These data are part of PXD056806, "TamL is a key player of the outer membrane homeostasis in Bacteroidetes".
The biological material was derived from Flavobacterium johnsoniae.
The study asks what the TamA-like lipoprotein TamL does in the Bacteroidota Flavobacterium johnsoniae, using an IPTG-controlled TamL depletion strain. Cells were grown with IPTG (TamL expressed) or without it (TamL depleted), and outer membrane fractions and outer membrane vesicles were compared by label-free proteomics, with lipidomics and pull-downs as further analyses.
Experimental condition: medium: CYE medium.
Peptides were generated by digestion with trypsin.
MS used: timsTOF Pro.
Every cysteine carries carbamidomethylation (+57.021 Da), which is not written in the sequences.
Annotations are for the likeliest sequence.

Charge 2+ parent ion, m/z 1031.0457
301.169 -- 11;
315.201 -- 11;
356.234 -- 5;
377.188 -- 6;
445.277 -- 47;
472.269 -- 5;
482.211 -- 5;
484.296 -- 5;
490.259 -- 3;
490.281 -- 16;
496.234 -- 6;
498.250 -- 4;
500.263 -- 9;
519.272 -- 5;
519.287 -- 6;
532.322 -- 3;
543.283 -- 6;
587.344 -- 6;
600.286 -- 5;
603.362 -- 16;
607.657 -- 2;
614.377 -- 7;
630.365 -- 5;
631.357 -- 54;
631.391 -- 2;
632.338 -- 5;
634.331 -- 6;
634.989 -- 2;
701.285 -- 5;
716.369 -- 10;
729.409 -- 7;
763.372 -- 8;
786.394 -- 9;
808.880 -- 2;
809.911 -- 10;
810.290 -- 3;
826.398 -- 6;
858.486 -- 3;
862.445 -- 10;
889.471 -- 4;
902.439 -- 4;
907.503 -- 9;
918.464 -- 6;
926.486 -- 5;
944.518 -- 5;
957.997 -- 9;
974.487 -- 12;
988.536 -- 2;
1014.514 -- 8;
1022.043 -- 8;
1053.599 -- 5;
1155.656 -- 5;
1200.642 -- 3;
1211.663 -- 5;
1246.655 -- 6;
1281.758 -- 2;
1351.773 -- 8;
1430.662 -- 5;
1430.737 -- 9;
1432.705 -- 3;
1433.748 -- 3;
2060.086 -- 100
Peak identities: y7+ (632.34) | y8+ (763.37) | y9+ (862.45) | y13+ (1246.66) | y15+ (1430.74) | y19++ (974.49) | b4+ (445.28) | b5+ (631.36) | b3-H2O+ (356.23) | a5+ (603.36) | precursor-H2O++ (1022.04)
Suggested sequence: LIFAWPSAELAVMGGTQAAK - fairly high, 90%
Molecular formula: C95H149N23O26S
Monoisotopic mass: 2060.0765 Da
Precursor mass error: +0.2 ppm
Measured neutral mass: 2060.077 Da
Stretches of unproven order: I2-A4, P6-S7, A8-A11, G14-K20